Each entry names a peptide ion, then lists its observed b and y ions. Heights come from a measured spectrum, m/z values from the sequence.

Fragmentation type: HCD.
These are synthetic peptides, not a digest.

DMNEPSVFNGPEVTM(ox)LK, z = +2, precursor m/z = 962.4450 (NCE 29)
picco 147.113: 0.37 y1
picco 247.075: 0.23 b2
picco 260.197: 0.25 y2
picco 361.118: 0.45 b3
picco 407.232: 0.12 y3
picco 490.160: 0.39 b4
picco 508.280: 0.47 y4
picco 607.348: 0.16 y5
picco 717.869: 1.00 y13^2+
picco 833.444: 0.20 y7
picco 890.465: 0.52 y8
picco 1004.508: 0.48 y9
picco 1151.577: 0.74 y10
picco 1250.645: 0.12 y11
picco 1337.677: 0.14 y12
picco 1434.730: 0.42 y13

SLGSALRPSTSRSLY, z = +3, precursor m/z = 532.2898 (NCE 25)
picco 182.081: 0.01 y1
picco 201.123: 0.17 b2
picco 258.145: 0.02 b3
picco 343.203: 0.01 b7^2+
picco 345.177: 0.01 b4
picco 416.214: 0.01 b5
picco 455.735: 0.01 y8^2+
picco 533.786: 0.01 y9^2+
picco 590.328: 0.04 y10^2+
picco 607.336: 0.01 b12^2+
picco 625.846: 0.05 y11^2+
picco 669.362: 0.07 y12^2+
picco 685.399: 0.01 b7
picco 697.873: 1.00 y13^2+
picco 707.394: 0.01 b14^2+
picco 726.378: 0.01 y6
picco 754.415: 0.01 y14^2+
picco 910.463: 0.01 y8

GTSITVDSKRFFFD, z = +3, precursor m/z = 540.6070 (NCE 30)
picco 134.045: 0.15 y1
picco 159.076: 0.23 b2
picco 281.113: 0.10 y2
picco 473.743: 0.25 y7^2+
picco 531.256: 0.15 y8^2+
picco 580.790: 0.20 y9^2+
picco 631.314: 1.00 y10^2+
picco 687.856: 0.27 y11^2+
picco 731.372: 0.78 y12^2+
picco 946.478: 0.08 y7
picco 1061.505: 0.18 y8
picco 1160.573: 0.05 y9
picco 1261.621: 0.08 y10

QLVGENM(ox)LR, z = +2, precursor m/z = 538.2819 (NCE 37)
picco 175.119: 0.24 y1
picco 242.150: 0.24 b2
picco 288.203: 0.12 y2
picco 341.218: 0.12 b3
picco 368.176: 0.02 y6^2+
picco 417.711: 0.01 y7^2+
picco 435.238: 0.05 y3
picco 549.281: 0.32 y4
picco 678.324: 0.15 y5
picco 735.345: 1.00 y6
picco 834.414: 0.55 y7
picco 947.498: 0.04 y8

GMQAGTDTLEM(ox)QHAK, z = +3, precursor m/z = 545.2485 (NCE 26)
picco 147.113: 0.23 y1
picco 189.069: 0.23 b2
picco 218.150: 0.10 y2
picco 317.128: 0.30 b3
picco 388.165: 0.06 b4
picco 487.242: 0.08 y8^2+
picco 595.280: 0.07 y10^2+
picco 623.790: 0.67 y11^2+
picco 630.303: 0.07 y5
picco 659.309: 1.00 y12^2+
picco 723.338: 0.47 y13^2+
picco 759.345: 0.20 y6
picco 973.477: 0.05 y8
picco 1088.504: 0.06 y9

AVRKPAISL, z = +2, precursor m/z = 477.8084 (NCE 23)
picco 132.102: 0.03 y1
picco 171.113: 0.06 b2
picco 219.134: 0.43 y2
picco 327.214: 0.03 b3
picco 332.218: 0.06 y3
picco 368.745: 1.00 b7^2+
picco 392.756: 0.03 y7^2+
picco 403.255: 0.16 y4
picco 412.261: 0.55 b8^2+
picco 455.309: 0.13 b4
picco 500.308: 0.05 y5
picco 623.399: 0.13 b6
picco 736.483: 0.52 b7
picco 784.504: 0.05 y7
picco 823.515: 0.04 b8

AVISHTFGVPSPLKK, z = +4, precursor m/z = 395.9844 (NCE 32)
picco 147.113: 0.20 y1
picco 171.113: 0.30 b2
picco 243.176: 0.11 y4^2+
picco 275.208: 0.30 y2
picco 335.218: 0.56 y6^2+
picco 371.229: 0.02 b4
picco 388.292: 0.09 y3
picco 485.345: 1.00 y4
picco 548.793: 0.02 b11^2+
picco 572.377: 0.40 y5
picco 597.319: 0.03 b12^2+
picco 605.851: 0.02 y11^2+
picco 609.336: 0.02 b6
picco 649.367: 0.03 y12^2+
picco 669.429: 0.88 y6
picco 813.425: 0.15 b8
picco 825.519: 0.04 y8
picco 972.588: 0.02 y9

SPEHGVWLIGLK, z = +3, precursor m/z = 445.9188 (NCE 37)
picco 147.113: 0.79 y1
picco 185.092: 0.09 b2
picco 226.100: 0.07 b4^2+
picco 254.611: 0.04 b5^2+
picco 260.197: 0.27 y2
picco 314.135: 0.02 b3
picco 317.218: 1.00 y3
picco 397.185: 0.04 b7^2+
picco 430.302: 0.77 y4
picco 451.194: 0.09 b4
picco 508.215: 0.26 b5
picco 511.811: 0.09 y9^2+
picco 543.386: 0.40 y5
picco 607.283: 0.39 b6
picco 729.466: 0.20 y6
picco 793.363: 0.14 b7
picco 828.534: 0.04 y7
picco 885.556: 0.12 y8
picco 906.447: 0.05 b8
picco 1022.615: 0.02 y9

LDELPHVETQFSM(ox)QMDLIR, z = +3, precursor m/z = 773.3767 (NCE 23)
picco 175.119: 0.58 y1
picco 229.118: 0.44 b2
picco 288.203: 0.27 y2
picco 358.161: 0.48 b3
picco 388.210: 0.11 y6^2+
picco 401.287: 0.18 y3
picco 461.728: 0.43 y7^2+
picco 471.245: 0.39 b4
picco 505.244: 0.84 y8^2+
picco 516.314: 0.60 y4
picco 578.778: 0.65 y9^2+
picco 581.791: 0.37 b10^2+
picco 642.807: 0.19 y10^2+
picco 647.354: 0.81 y5
picco 655.325: 0.38 b11^2+
picco 693.331: 0.35 y11^2+
picco 698.841: 0.39 b12^2+
picco 705.357: 0.06 b6
picco 757.853: 0.11 y12^2+
picco 772.359: 0.21 b13^2+
picco 775.413: 0.98 y6
picco 804.425: 0.23 b7
picco 836.388: 0.43 b14^2+
picco 901.908: 0.26 b15^2+
picco 922.448: 0.78 y7
picco 924.443: 0.91 y15^2+
picco 933.468: 0.26 b8
picco 1009.481: 1.00 y8
picco 1015.964: 0.16 b17^2+
picco 1034.515: 0.24 b9
picco 1045.506: 0.34 y17^2+
picco 1072.506: 0.20 b18^2+
picco 1103.019: 0.36 y18^2+
picco 1156.549: 0.44 y9
picco 1162.574: 0.49 b10
picco 1309.642: 0.32 b11
picco 1396.674: 0.07 b12

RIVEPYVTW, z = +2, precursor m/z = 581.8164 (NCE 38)
picco 205.097: 0.89 y1
picco 249.655: 0.02 b4^2+
picco 270.192: 0.03 b2
picco 298.182: 0.01 b5^2+
picco 306.145: 0.73 y2
picco 369.261: 0.08 b3
picco 479.771: 0.05 b8^2+
picco 498.303: 0.71 b4
picco 595.356: 0.21 b5
picco 758.420: 1.00 b6
picco 857.488: 0.37 b7
picco 958.536: 0.15 b8

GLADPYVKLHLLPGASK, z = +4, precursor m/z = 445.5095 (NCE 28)
picco 147.113: 0.05 y1
picco 171.113: 0.13 b2
picco 230.132: 0.06 y5^2+
picco 234.145: 0.02 y2
picco 242.150: 0.02 b3
picco 305.182: 0.01 y3
picco 362.203: 0.02 y4
picco 411.745: 0.02 y8^2+
picco 459.256: 0.27 y5
picco 468.287: 0.01 y9^2+
picco 474.954: 1.00 y13^3+
picco 513.296: 0.09 y14^3+
picco 532.335: 0.04 y10^2+
picco 536.975: 0.11 y15^3+
picco 547.803: 0.03 b10^2+
picco 572.340: 0.04 y6
picco 581.869: 0.09 y11^2+
picco 663.401: 0.09 y12^2+
picco 685.424: 0.03 y7
picco 711.927: 0.32 y13^2+
picco 822.483: 0.02 y8
picco 935.567: 0.02 y9
picco 1162.731: 0.02 y11

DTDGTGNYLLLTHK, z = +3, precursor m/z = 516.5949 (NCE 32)
picco 147.113: 0.12 y1
picco 217.082: 0.40 b2
picco 249.655: 0.01 y4^2+
picco 284.172: 0.37 y2
picco 306.197: 0.04 y5^2+
picco 332.109: 0.03 b3
picco 362.739: 0.03 y6^2+
picco 385.219: 0.52 y3
picco 389.130: 0.03 b4
picco 444.271: 0.04 y7^2+
picco 490.178: 0.02 b5
picco 498.303: 0.54 y4
picco 501.293: 0.05 y8^2+
picco 529.803: 0.18 y9^2+
picco 547.199: 0.01 b6
picco 580.327: 0.12 y10^2+
picco 608.838: 0.20 y11^2+
picco 611.388: 1.00 y5
picco 661.242: 0.04 b7
picco 666.351: 0.20 y12^2+
picco 724.472: 0.59 y6
picco 824.306: 0.06 b8
picco 887.535: 0.30 y7
picco 1001.578: 0.11 y8
picco 1058.599: 0.22 y9
picco 1159.647: 0.02 y10

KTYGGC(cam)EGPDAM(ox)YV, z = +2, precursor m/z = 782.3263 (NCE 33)
picco 118.086: 0.05 y1
picco 230.150: 0.10 b2
picco 281.150: 1.00 y2
picco 393.213: 0.09 b3
picco 398.668: 0.01 b7^2+
picco 427.179: 0.03 b8^2+
picco 428.185: 0.17 y3
picco 450.235: 0.06 b4
picco 475.705: 0.01 b9^2+
picco 499.222: 0.02 y4
picco 507.256: 0.07 b5
picco 533.219: 0.39 b10^2+
picco 568.737: 0.31 b11^2+
picco 642.255: 0.08 b12^2+
picco 667.287: 0.14 b6
picco 711.302: 0.05 y6
picco 768.323: 0.10 y7
picco 796.329: 0.27 b7
picco 853.351: 0.25 b8
picco 897.366: 0.01 y8
picco 950.404: 0.02 b9
picco 1065.431: 0.26 b10
picco 1136.468: 0.32 b11
picco 1283.503: 0.20 b12

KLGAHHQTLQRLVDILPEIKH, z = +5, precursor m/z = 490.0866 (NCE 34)
picco 156.077: 1.00 y1
picco 199.132: 0.02 y3^2+
picco 242.186: 0.15 b2
picco 284.172: 0.14 y2
picco 312.179: 0.32 y5^2+
picco 322.685: 0.02 b6^2+
picco 372.209: 0.02 b10^3+
picco 386.714: 0.05 b7^2+
picco 397.256: 0.12 y3
picco 424.242: 0.02 b11^3+
picco 437.238: 0.02 b8^2+
picco 461.937: 0.01 b12^3+
picco 494.960: 0.02 b13^3+
picco 507.304: 0.08 b5
picco 526.298: 0.11 y4
picco 533.302: 0.85 b14^3+
picco 623.351: 0.50 y5
picco 644.363: 0.04 b6
picco 799.450: 0.73 b14^2+
picco 855.992: 0.11 b15^2+